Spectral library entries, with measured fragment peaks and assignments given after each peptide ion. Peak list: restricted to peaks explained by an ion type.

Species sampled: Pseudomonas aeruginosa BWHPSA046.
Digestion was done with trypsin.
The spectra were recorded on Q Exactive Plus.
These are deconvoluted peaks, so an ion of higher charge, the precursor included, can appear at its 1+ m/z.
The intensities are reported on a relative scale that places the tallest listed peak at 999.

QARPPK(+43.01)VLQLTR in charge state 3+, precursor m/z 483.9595
ion 101.072: 95 "a1",
ion 175.119: 544 "y1",
ion 250.153: 72 "y4-H2O++",
ion 276.166: 117 "y2",
ion 389.250: 333 "y3",
ion 458.283: 84 "b8-H2O++",
ion 499.301: 186 "y4-H2O",
ion 500.285: 145 "y4-NH3",
ion 517.309: 999 "y4",
ion 532.302: 123 "b5-H2O",
ion 550.309: 424 "b5",
ion 617.372: 206 "y10-NH3++",
ion 630.391: 940 "y5",
ion 661.400: 180 "y11++",
ion 703.397: 324 "b6-H2O",
ion 704.386: 155 "b6-NH3",
ion 729.462: 370 "y6",
ion 803.449: 256 "b7-NH3",
ion 1043.607: 104 "b9-H2O"
Assignment confidence: good